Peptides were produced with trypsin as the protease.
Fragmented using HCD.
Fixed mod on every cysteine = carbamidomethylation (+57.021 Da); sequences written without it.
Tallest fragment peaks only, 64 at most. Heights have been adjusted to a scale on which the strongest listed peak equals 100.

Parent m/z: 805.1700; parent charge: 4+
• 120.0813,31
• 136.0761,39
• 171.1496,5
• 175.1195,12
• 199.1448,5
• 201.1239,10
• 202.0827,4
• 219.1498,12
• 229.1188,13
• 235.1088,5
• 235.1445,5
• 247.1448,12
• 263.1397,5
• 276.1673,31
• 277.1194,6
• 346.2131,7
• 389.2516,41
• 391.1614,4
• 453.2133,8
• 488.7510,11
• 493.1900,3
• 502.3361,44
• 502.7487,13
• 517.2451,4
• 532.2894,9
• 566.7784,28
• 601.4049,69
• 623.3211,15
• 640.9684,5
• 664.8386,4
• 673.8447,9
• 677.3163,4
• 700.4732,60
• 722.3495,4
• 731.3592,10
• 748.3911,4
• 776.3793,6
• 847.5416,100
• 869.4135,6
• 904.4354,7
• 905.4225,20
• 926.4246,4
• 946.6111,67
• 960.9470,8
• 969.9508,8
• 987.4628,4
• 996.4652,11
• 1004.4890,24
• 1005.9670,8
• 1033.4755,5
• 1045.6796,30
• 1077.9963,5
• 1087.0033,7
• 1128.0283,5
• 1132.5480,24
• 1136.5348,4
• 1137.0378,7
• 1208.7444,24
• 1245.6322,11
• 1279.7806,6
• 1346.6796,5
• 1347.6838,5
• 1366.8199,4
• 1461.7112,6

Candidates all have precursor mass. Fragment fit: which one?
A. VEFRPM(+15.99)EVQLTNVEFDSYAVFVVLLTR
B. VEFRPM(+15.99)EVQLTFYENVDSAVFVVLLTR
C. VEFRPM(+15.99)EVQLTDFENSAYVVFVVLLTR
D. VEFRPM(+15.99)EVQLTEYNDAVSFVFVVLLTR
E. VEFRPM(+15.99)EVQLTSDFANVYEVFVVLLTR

C
Series b and y, matched ions: 22 for A, 22 for B, 31 for C, 24 for D and 22 for E.

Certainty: very strong
Peaks accounted for:
  120.0813 imm. F
  136.0761 imm. Y
  171.1496 internal-VV-28
  175.1195 y1
  199.1448 internal-VV
  201.1239 a2
  202.0827 internal-NS
  219.1498 internal-VF-28
  229.1188 b2
  235.1088 internal-AY
  235.1445 internal-YV-28
  247.1448 internal-VF
  263.1397 internal-YV
  276.1673 y2
  277.1194 internal-EF
  346.2131 internal-VVF
  389.2516 y3
  391.1614 internal-FEN
  453.2133 b7^2+
  502.3361 y4
  502.7487 b8^2+
  532.2894 b4
  566.7784 b9^2+
  601.4049 y5
  623.3211 b10^2+
  664.8386 b11-18^2+
  673.8447 b11^2+
  700.4732 y6
  722.3495 b12-18^2+
  731.3592 b12^2+
  776.3793 b6
  847.5416 y7
  869.4135 b14^2+
  905.4225 b7
  946.6111 y8
  960.9470 b16-18^2+
  969.9508 b16^2+
  987.4628 b8-17
  996.4652 b17-18^2+
  1004.4890 b8
  1045.6796 y9
  1077.9963 b18-18^2+
  1087.0033 b18^2+
  1128.0283 b19-17^2+
  1132.5480 b9
  1136.5348 b19^2+
  1137.0378 b19^2+ isotope
  1208.7444 y10
  1245.6322 b10
  1279.7806 y11
  1346.6796 b11
  1347.6838 b11 isotope
  1366.8199 y12
  1461.7112 b12